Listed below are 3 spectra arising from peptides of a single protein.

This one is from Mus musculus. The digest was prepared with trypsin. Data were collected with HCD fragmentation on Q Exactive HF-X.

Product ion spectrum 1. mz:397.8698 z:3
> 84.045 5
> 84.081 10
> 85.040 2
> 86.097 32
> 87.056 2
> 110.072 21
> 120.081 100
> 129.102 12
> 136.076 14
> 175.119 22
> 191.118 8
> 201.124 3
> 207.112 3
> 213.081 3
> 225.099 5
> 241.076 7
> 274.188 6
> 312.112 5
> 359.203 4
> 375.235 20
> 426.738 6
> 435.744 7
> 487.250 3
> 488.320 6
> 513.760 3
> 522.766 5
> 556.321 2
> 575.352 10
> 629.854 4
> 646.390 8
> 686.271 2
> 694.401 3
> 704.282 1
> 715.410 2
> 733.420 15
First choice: FACHSASLTVR
How sure: 0.99
Matched peaks:
- 120.08: F immonium
- 86.10: L/I immonium
- 175.12: y1
- 110.07: H immonium
- 375.24: y3
- 733.42: y7
- 575.35: y5
- 646.39: y6
- 191.12: a2
- 241.08: int. CH
- 435.74: y8²⁺
- 426.74: y8-H2O²⁺
- 488.32: y4
- 274.19: y2
- 312.11: int. ACH
- 225.10: int. HS
- 522.77: y10²⁺
- 513.76: y10-H2O²⁺
- 201.12: int. SL
- 213.08: int. CH-CO
- 487.25: y9²⁺
- 715.41: y7-H2O
- 686.27: b7-H2O
- 704.28: b7

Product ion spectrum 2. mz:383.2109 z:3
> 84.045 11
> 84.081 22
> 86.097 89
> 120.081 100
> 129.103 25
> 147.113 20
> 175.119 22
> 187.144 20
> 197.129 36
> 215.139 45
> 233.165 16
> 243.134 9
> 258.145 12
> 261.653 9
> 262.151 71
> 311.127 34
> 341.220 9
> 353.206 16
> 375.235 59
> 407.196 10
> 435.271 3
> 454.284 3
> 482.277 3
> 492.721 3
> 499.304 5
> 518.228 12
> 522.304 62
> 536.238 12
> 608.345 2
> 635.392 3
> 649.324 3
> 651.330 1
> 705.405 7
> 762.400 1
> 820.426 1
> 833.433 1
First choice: WKALIEMEK
How sure: 0.99
Matched peaks:
- 86.10: L/I immonium
- 129.10: y1-H2O
- 84.08: K-NH3 immonium
- 147.11: y1
- 536.24: y4
- 518.23: y4-H2O
- 258.15: y2-H2O
- 84.05: E-H2O immonium
- 407.20: y3
- 499.30: b4
- 482.28: b4-NH3
- 649.32: y5
- 833.43: y7
- 762.40: y6

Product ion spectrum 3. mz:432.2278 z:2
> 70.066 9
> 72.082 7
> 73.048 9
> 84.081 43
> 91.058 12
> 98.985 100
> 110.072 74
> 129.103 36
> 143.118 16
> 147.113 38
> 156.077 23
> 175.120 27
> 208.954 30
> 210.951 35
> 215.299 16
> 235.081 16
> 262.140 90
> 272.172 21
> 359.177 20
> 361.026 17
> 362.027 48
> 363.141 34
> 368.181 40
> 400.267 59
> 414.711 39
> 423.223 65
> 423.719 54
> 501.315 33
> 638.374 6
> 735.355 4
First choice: [Gln->pyro-Glu]-QNHTPRK
How sure: 0.95
Matched peaks:
- 110.07: H immonium
- 423.22: precursor-H2O²⁺
- 400.27: y3
- 423.72: precursor-NH3²⁺
- 84.08: K-NH3 immonium
- 147.11: y1
- 129.10: y1-H2O
- 363.14: b3
- 501.32: y4
- 359.18: b6²⁺
- 70.07: P immonium
- 638.37: y5

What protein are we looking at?
Non-POU domain-containing octamer-binding protein (Nono, Q99K48).

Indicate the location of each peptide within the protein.
QNHTPRK (12-18), FACHSASLTVR (145-155), WKALIEMEK (273-281).

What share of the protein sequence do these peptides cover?
27 of 473 amino acid residues (6%).